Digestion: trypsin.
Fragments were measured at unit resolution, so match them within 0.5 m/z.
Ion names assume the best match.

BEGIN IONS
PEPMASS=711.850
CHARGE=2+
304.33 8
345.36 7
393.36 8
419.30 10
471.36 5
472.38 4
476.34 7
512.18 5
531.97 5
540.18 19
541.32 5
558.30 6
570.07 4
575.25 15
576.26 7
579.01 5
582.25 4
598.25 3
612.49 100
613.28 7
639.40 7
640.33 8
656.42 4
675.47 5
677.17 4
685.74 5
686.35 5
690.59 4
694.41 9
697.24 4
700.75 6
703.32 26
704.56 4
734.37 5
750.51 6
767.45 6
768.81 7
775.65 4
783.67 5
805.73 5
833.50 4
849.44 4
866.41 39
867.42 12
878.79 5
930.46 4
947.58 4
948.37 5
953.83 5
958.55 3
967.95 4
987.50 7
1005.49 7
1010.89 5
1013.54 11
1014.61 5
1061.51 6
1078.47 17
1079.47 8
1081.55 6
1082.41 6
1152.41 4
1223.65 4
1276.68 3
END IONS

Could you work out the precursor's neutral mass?
1421.685 Da, found by subtracting 1.00728 from the m/z and multiplying the difference by 2.

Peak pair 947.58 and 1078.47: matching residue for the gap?
The spacing comes out at 130.89. That corresponds to methionine (M), residue mass 131.04.

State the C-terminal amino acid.
Residue: lysine (K).

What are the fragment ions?
b9: 1078.47
b9 isotope: 1079.47
y3: 345.36
y4: 476.34
b9-NH3: 1061.51
y6-NH3: 750.51
y9: 1081.55
b4: 471.36
b8-NH3: 930.46
b6: 656.42
b8: 947.58
b11: 1276.68

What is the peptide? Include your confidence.
DILENAQYMPTK, 99%

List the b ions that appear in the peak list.
b4, b6, b8, b9 and b11.